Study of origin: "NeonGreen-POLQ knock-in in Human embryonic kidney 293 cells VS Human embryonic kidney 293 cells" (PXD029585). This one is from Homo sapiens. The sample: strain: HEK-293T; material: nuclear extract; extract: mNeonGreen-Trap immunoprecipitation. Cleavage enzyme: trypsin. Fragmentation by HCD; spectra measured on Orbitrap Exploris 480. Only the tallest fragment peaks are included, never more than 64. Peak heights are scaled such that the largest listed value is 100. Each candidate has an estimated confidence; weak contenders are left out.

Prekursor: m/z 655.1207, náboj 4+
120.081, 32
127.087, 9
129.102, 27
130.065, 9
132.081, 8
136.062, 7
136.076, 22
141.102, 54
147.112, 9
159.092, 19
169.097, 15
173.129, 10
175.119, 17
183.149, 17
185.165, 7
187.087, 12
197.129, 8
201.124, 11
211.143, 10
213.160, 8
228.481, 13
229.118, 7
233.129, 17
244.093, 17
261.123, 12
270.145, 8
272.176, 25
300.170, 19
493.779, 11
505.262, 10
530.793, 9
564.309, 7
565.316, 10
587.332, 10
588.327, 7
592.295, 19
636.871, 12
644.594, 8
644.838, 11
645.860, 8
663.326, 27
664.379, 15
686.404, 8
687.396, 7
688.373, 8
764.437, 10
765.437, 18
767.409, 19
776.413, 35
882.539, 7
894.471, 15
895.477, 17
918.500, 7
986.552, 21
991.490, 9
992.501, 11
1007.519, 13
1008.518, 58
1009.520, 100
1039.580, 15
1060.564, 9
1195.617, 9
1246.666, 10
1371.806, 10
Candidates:
- IKAENPGGPPVLVVPYPILASGETAK [high]
Modified residues: none
Elemental formula: C121H197N29O35
Calculated monoisotopic mass: 2616.4527 Da
Mass error: +0.4 ppm
Explained intensity: 29%
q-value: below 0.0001
Organism: Homo sapiens
Order not fixed by the main ion series: I1-G8, P9-V11, P15-Y16, P17-I18, G22-A25
Assignments: 129.102: y1-H2O | 136.076: immonium Y | 147.112: y1 | 201.124: y2-NH3 | 270.145: b5-NH3^2 | 493.779: y10^2 | 505.262: y5 | 530.793: b11^2 | 587.332: b12^2 | 592.295: y6 | 636.871: b13^2 | 663.326: y7 | 686.404: b14^2 | 767.409: b8 | 776.413: y8 | 986.552: y10 | 1060.564: b11 | 1246.666: y12 | 1371.806: b14